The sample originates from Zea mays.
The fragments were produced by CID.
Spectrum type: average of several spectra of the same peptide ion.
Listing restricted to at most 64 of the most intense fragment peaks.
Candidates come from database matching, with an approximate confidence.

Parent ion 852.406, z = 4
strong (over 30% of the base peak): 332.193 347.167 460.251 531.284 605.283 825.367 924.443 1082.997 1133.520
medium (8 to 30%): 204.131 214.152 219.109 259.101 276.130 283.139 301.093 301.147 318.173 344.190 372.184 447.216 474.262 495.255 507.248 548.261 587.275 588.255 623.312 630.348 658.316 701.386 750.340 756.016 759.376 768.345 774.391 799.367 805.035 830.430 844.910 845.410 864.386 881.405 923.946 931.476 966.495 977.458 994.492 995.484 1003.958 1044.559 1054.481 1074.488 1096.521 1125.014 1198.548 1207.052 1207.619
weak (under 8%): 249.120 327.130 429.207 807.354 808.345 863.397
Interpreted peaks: y2 (204.131), y3 (318.173), y4 (447.216), y5 (548.261), y6 (605.283), y7 (768.345), y8 (825.367), y9 (924.443), y10 (995.484), y11 (1096.521), y17^2 (844.910), y19^2 (923.946), y20^2 (1003.958), y21^2 (1054.481), y22^2 (1082.997), y23^2 (1133.520), y23^3 (756.016), y24^2 (1207.052), y24^3 (805.035), b2 (219.109), b3 (347.167), b4 (460.251), b5 (623.312), b8 (881.405), b9 (994.492), y3-NH3 (301.147), y4-H2O (429.207), y6-H2O (587.275), y6-NH3 (588.255), y7-H2O (750.340), y8-NH3 (808.345), y22-NH3^2 (1074.488), y23-NH3^2 (1125.014), y24-NH3^2 (1198.548), b7-NH3 (807.354), b8-H2O (863.397), b8-NH3 (864.386), b9-NH3 (977.458), a9 (966.495), internal FT (249.120), internal NSG (259.101), internal FQ (276.130), internal NSGI (372.184), y17^2 M+1 (845.410)
Top hit: AFQLYNSGIFTGTC[+57.0215]GTALDHGVTAVGYGTENGK (near certain, 99%)
Mods: carbamidomethylation on C14
Chemical formula: C149H224N40O50S
Residues whose order the peaks leave open: A1-F2, N6-G8, G15-T16, A17-V22, G32-K33